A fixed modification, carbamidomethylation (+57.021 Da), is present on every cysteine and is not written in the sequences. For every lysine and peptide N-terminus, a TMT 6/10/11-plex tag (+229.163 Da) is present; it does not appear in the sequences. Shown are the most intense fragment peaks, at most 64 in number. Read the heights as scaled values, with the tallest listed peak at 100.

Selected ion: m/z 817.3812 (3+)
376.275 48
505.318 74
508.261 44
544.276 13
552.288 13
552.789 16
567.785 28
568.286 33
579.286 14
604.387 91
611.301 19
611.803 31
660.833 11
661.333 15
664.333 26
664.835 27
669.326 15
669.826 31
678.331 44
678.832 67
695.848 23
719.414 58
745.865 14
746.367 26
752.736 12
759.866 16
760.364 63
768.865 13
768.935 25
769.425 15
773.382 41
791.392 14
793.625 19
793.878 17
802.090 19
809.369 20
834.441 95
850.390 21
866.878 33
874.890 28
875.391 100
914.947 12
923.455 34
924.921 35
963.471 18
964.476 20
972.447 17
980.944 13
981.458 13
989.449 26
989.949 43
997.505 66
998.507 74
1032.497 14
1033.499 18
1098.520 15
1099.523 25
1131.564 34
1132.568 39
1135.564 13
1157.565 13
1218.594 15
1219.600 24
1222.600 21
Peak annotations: 376.275 (y(1) +K), 505.318 (y(2) +E), 604.387 (y(3) +V), 719.414 (y(4) +D), 834.441 (y(5) +D), 997.505 (y(6) +Y), 567.785 (y(7)²⁺ +H), 611.301 (y(8)²⁺ +S), 660.833 (y(9)²⁺ +V), 508.261 (b(2) +YD), 850.390 (b(5) +NNN), 963.471 (b(6) +L), 1032.497 (b(7)-H3PO4), 1131.564 (b(8)-H3PO4), 1218.594 (b(9)-H3PO4), 678.331 (b(10)-H3PO4²⁺), 759.866 (b(11)-H3PO4²⁺), 874.890 (b(13)-H3PO4²⁺), 568.286 (y(7)²⁺ iso1), 661.333 (y(9)²⁺ iso1), 678.832 (b(10)-H3PO4²⁺ iso1), 964.476 (b(6) iso1), 998.507 (y(6) iso1), 1033.499 (b(7)-H3PO4 iso1), 1132.568 (b(8)-H3PO4 iso1)
ID: YDNNNLS(ph)VSHYDDVEK, firm
PTMs: phosphorylation on S7
Theoretical neutral mass: 2449.1204 Da
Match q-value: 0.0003

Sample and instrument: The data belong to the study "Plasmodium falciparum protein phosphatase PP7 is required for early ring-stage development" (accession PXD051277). The biological source of the sample is Plasmodium falciparum 3D7. Experimental condition: strain: 3D7 DiCre PP7-HA:loxP; material: schizonts (saponin-lysed parasite pellet); medium: RPMI 1640 with Albumax II in human erythrocytes; extract: SMOAC phosphopeptide enrichment, basic reversed-phase fractionation; tmt channels: vehicle (DMSO) vs rapamycin-induced PP7 disruption, 5 each; fraction: fraction 4. Digestion was done with trypsin. MS instrument: Orbitrap Eclipse | fragmentation: CID.